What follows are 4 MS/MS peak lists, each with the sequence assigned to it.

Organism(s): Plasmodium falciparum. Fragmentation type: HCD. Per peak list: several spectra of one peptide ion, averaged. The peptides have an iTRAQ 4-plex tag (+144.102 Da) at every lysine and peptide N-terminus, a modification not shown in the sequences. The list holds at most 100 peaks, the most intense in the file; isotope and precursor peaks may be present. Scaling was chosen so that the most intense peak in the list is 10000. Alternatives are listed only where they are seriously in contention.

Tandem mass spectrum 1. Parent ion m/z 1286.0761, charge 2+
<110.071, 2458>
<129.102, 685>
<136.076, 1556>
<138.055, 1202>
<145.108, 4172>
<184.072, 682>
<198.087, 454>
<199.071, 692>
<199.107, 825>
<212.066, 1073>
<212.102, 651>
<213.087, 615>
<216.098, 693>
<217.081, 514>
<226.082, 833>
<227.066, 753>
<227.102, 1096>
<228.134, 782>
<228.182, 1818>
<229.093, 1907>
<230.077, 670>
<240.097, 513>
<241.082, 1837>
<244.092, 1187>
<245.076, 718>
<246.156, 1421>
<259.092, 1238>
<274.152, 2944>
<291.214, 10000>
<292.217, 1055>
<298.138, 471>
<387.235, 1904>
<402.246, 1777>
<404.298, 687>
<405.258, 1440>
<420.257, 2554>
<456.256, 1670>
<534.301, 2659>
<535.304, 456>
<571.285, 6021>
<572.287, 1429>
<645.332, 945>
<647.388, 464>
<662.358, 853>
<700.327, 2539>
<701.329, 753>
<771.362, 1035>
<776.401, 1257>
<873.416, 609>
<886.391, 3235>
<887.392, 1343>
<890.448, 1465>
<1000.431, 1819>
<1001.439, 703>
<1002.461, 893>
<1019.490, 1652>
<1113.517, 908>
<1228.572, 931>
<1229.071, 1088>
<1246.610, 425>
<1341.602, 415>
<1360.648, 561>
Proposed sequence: ELS(+79.97)DEADNLNNIENNQNEK, probability 99%
PTMs: phosphorylation on S3 | Molecular formula: C95[13C]6H164N29[15N]2O45P | Bonds covered: 11 of 18
Peaks accounted for:
* 291.214 = y1
* 420.257 = y2
* 534.301 = y3
* 662.358 = y4
* 776.401 = y5
* 890.448 = y6
* 1019.490 = y7
* 1246.610 = y9
* 1360.648 = y10
* 274.152 = b1
* 387.235 = b2
* 402.246 = y2-H2O
* 645.332 = y4-NH3
* 873.416 = y6-NH3
* 1002.461 = y7-NH3
* 456.256 = b3-H3PO4
* 571.285 = b4-H3PO4
* 700.327 = b5-H3PO4
* 771.362 = b6-H3PO4
* 886.391 = b7-H3PO4
* 1000.431 = b8-H3PO4
* 1113.517 = b9-H3PO4
* 1341.602 = b11-H3PO4
* 246.156 = a1
* 216.098 = int. EN-CO
* 217.081 = int. DE-CO
* 226.082 = int. EN-H2O
* 227.066 = int. DE-H2O
* 228.134 = int. NL
* 229.093 = int. NN
* 230.077 = int. DN
* 244.092 = int. EN
* 245.076 = int. DE
* 145.108 = cleaved tag
* 292.217 = y1 13C
* 535.304 = y3 13C
* 572.287 = b4-H3PO4 13C
* 701.329 = b5-H3PO4 13C
* 887.392 = b7-H3PO4 13C
* 1001.439 = b8-H3PO4 13C

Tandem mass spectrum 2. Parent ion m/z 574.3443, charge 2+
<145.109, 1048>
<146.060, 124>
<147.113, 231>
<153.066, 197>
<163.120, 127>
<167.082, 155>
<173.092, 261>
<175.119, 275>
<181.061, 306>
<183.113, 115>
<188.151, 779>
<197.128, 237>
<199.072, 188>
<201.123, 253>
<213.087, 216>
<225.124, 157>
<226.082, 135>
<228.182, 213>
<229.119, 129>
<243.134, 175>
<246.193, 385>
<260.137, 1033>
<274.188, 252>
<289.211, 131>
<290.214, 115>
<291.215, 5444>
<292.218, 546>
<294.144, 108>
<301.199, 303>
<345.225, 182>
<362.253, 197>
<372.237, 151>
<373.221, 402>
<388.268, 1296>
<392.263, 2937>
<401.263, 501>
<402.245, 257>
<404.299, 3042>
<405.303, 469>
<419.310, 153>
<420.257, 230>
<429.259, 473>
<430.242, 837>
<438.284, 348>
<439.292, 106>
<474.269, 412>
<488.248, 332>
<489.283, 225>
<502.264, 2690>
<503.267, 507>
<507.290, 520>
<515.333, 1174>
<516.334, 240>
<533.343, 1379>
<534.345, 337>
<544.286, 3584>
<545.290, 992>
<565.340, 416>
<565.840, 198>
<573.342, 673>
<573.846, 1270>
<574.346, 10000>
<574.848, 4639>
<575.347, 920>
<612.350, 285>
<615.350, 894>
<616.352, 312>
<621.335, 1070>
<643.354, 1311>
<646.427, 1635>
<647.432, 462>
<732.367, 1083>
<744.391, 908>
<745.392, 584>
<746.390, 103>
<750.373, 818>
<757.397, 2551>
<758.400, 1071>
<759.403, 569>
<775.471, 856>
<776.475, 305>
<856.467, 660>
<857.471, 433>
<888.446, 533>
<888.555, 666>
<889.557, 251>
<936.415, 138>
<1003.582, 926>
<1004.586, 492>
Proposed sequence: DIEIEIK, probability 99%
PTMs: only the fixed ones | Molecular formula: C46[13C]6H90N10[15N]2O16 | Bonds covered: 6 of 6
Peaks accounted for:
* 291.215 = y1
* 404.299 = y2
* 533.343 = y3
* 646.427 = y4
* 775.471 = y5
* 888.555 = y6
* 260.137 = b1
* 373.221 = b2
* 502.264 = b3
* 615.350 = b4
* 744.391 = b5
* 274.188 = y1-NH3
* 515.333 = y3-H2O
* 345.225 = a2
* 474.269 = a3
* 565.340 = precursor-H2O²⁺
* 574.346 = precursor²⁺
* 225.124 = int. IE-H2O
* 243.134 = int. IE
* 145.109 = cleaved tag
* 292.218 = y1 13C
* 405.303 = y2 13C
* 503.267 = b3 13C
* 516.334 = y3-H2O 13C
* 534.345 = y3 13C
* 565.840 = precursor-H2O²⁺ 13C
* 574.848 = precursor²⁺ 13C
* 575.347 = precursor²⁺ 13C2
* 616.352 = b4 13C
* 647.432 = y4 13C
* 745.392 = b5 13C
* 746.390 = b5 13C2
* 776.475 = y5 13C
* 889.557 = y6 13C

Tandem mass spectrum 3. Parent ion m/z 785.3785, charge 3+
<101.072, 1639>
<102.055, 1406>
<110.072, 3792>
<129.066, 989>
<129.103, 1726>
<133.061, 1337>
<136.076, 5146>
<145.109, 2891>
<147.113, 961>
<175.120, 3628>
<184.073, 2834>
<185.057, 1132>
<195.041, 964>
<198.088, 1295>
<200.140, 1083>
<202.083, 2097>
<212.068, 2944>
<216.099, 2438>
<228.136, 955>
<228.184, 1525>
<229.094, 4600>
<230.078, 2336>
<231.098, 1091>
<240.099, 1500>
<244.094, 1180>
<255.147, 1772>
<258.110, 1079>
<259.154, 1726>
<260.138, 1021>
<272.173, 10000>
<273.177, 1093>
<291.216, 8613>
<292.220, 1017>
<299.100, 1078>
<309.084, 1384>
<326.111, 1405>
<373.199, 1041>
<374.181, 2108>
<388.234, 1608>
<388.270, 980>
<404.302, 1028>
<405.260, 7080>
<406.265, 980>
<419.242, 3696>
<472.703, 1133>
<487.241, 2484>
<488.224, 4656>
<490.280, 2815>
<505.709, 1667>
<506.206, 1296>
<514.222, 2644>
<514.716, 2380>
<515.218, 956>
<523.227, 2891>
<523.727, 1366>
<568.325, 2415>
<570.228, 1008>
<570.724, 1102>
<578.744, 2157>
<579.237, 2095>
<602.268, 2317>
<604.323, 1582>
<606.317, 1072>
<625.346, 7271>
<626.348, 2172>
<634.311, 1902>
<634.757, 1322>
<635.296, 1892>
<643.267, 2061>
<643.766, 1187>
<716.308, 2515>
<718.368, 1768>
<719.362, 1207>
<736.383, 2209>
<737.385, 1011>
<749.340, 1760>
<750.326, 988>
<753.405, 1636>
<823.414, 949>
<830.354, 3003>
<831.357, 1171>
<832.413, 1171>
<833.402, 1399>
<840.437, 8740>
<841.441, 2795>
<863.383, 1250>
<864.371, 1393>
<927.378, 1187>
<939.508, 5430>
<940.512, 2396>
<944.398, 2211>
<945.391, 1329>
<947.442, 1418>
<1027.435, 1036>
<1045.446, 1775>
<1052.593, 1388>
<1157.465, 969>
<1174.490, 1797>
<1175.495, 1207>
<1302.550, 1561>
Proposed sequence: DNNNNNNTEQIVSQGYNK, probability 99%
PTMs: only the fixed ones | Molecular formula: C90[13C]6H152N30[15N]2O37 | Bonds covered: 17 of 17
Peaks accounted for:
* 291.216 = y1
* 405.260 = y2
* 568.325 = y3
* 625.346 = y4
* 753.405 = y5
* 840.437 = y6
* 939.508 = y7
* 1052.593 = y8
* 260.138 = b1
* 374.181 = b2
* 488.224 = b3
* 602.268 = b4
* 716.308 = b5
* 830.354 = b6
* 944.398 = b7
* 1045.446 = b8
* 1174.490 = b9
* 1302.550 = b10
* 388.234 = y2-NH3
* 736.383 = y5-NH3
* 823.414 = y6-NH3
* 927.378 = b7-NH3
* 1027.435 = b8-H2O
* 1157.465 = b9-NH3
* 101.072 = Imm-Q
* 102.055 = Imm-E
* 136.076 = Imm-Y
* 145.109 = cleaved tag
* 292.220 = y1 13C
* 406.265 = y2 13C
* 626.348 = y4 13C
* 737.385 = y5-NH3 13C
* 831.357 = b6 13C
* 841.441 = y6 13C
* 940.512 = y7 13C
* 945.391 = b7 13C
* 1175.495 = b9 13C

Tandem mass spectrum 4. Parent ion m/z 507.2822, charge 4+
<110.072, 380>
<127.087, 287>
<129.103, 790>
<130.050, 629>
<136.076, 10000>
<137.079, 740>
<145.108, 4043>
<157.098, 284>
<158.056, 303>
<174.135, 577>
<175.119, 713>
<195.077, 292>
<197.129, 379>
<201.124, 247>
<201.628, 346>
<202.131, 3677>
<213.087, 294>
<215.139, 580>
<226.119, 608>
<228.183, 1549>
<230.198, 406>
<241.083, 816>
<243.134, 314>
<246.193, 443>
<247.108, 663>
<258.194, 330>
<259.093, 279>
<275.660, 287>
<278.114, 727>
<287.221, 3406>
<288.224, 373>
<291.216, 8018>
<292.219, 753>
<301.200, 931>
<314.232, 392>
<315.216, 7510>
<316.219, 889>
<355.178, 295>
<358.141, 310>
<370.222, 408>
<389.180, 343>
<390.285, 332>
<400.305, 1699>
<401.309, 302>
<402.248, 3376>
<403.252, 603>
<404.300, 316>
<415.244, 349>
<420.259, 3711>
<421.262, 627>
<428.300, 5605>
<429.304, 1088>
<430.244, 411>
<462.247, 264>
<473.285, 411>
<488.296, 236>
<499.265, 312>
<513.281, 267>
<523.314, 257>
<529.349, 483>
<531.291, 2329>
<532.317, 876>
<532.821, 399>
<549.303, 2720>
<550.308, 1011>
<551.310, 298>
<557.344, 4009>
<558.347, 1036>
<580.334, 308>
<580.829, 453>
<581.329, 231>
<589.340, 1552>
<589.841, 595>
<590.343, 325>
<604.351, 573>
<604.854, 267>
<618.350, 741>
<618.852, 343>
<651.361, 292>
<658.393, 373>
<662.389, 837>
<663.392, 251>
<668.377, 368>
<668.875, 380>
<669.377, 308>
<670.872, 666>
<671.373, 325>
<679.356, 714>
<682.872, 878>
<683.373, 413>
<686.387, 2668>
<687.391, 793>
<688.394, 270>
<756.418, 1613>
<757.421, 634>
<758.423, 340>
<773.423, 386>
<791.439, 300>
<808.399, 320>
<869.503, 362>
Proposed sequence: GILEEYNKEIEEK, probability 99%
PTMs: only the fixed ones | Molecular formula: C82[13C]9H148N19[15N]3O29 | Bonds covered: 12 of 12
Peaks accounted for:
* 291.216 = y1
* 420.259 = y2
* 549.303 = y3
* 662.389 = y4
* 532.317 = y6²⁺
* 589.340 = y7²⁺
* 670.872 = y8²⁺
* 202.131 = b1
* 315.216 = b2
* 428.300 = b3
* 557.344 = b4
* 686.387 = b5
* 618.350 = b8²⁺
* 682.872 = b9²⁺
* 402.248 = y2-H2O
* 201.628 = y2-H2O²⁺
* 531.291 = y3-H2O
* 773.423 = y5-H2O
* 523.314 = y6-H2O²⁺
* 580.334 = y7-H2O²⁺
* 580.829 = y7-NH3²⁺
* 668.377 = b5-H2O
* 174.135 = a1
* 287.221 = a2
* 400.305 = a3
* 529.349 = a4
* 658.393 = a5
* 215.139 = int. LE-CO
* 241.083 = int. EE-H2O
* 243.134 = int. LE
* 259.093 = int. EE
* 278.114 = int. YN
* 550.308 = int. YNK
* 679.356 = int. EYNK
* 136.076 = Imm-Y
* 145.108 = cleaved tag
* 137.079 = Imm-Y 13C
* 288.224 = a2 13C
* 292.219 = y1 13C
* 316.219 = b2 13C
* 401.309 = a3 13C
* 403.252 = y2-H2O 13C
* 421.262 = y2 13C
* 429.304 = b3 13C
* 532.821 = y6²⁺ 13C
* 551.310 = int. YNK 13C
* 558.347 = b4 13C
* 581.329 = y7-NH3²⁺ 13C
* 589.841 = y7²⁺ 13C
* 590.343 = y7²⁺ 13C2
* 618.852 = b8²⁺ 13C
* 663.392 = y4 13C
* 669.377 = b5-H2O 13C
* 671.373 = y8²⁺ 13C
* 683.373 = b9²⁺ 13C
* 687.391 = b5 13C
* 688.394 = b5 13C2